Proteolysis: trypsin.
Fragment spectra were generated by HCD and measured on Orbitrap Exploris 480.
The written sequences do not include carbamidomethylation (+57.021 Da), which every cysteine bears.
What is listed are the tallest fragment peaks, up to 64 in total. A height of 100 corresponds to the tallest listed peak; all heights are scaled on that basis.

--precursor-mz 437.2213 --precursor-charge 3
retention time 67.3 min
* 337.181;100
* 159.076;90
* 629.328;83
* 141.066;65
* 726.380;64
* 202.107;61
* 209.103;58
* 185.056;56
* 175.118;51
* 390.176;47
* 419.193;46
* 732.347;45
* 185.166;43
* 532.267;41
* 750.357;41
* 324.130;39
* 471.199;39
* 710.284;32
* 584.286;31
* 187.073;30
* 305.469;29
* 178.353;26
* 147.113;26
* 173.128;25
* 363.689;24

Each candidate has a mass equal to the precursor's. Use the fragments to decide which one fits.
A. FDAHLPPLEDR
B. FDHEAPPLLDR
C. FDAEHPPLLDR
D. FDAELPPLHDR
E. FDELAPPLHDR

The answer is A. Tally of matched b and y ions: 8 for A, 1 for B, 1 for C, 1 for D and 1 for E.

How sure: high
Peak identities: 175.12: y1 | 419.19: y3 | 532.27: y4 | 629.33: y5 | 726.38: y6 | 363.69: y6 2+ | 471.20: b4 | 584.29: b5 | 324.13: internal-DAH